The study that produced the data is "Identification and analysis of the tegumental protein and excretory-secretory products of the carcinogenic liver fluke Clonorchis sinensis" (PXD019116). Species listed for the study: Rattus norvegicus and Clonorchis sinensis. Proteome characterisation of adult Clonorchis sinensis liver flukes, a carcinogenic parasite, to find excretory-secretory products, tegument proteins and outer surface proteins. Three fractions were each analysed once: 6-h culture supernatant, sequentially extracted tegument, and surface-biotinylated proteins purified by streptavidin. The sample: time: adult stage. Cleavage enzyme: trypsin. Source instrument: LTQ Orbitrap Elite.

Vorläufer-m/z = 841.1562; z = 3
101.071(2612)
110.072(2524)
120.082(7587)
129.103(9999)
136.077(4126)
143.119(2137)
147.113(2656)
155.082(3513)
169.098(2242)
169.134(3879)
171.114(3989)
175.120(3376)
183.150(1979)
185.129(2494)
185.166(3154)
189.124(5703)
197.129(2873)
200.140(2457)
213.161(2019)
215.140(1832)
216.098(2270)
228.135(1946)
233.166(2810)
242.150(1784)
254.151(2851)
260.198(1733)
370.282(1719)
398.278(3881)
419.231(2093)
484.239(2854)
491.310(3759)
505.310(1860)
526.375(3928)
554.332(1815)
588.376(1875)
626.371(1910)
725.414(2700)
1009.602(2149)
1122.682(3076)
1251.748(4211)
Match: KGVLKPGDTLIEPTSGNTGLGLALVA (prob. 0.90)
Chemical formula: C112H193N29O36 | Calculated monoisotopic mass: 2520.4163 Da | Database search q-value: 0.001 | Peptide ends: one end was not made by the enzyme
Peak assignments: 189.124 [y2]; 1251.748 [b12]; 171.114 [y2-H2O]; 526.375 [b5]; 398.278 [b4]; 1122.682 [b11]; 484.239 [internal PGDTL]; 725.414 [b14²⁺]; 169.098 [b2-NH3]; 1009.602 [b10]; 228.135 [internal GLG]; 626.371 [b12²⁺]; 505.310 [b10²⁺]; 242.150 [internal GLA]; 370.282 [a4]